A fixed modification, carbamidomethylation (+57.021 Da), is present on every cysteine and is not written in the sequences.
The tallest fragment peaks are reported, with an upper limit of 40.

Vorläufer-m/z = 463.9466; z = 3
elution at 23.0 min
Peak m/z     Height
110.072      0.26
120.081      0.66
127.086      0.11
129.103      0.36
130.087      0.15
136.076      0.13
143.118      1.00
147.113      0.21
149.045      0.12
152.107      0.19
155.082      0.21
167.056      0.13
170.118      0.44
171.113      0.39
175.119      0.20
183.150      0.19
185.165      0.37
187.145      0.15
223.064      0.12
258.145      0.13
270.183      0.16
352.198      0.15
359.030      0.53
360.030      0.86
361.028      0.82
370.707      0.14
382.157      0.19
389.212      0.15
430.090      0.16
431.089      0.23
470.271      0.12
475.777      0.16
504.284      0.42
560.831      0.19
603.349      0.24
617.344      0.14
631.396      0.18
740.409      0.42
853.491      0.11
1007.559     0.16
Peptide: GLVLGPIHK[+86.0368]NQK
Estimated confidence: highly likely
Also possible: none
Calculated mass: 1388.8140 Da; Matched intensity: 42%; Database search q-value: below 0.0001; Organism: Mus musculus; Measured neutral mass: 1388.818 Da; Order taken from the database: G1-L2, N10-Q11
Identified fragments:
110.072  Imm-H
129.103  y1-H2O
130.087  y1-NH3
143.118  a2
147.113  y1
171.113  b2
258.145  y2-NH3
270.183  b3
370.707  y5++
389.212  y3
475.777  y7++
504.284  y8++
560.831  y9++
603.349  y4
740.409  y5
853.491  y6
1007.559  y8

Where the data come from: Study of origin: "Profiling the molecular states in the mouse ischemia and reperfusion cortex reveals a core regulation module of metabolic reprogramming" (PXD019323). The biological material was derived from Mus musculus. The peptides result from digestion with trypsin. Recorded with HCD fragmentation (instrument: Q Exactive Plus).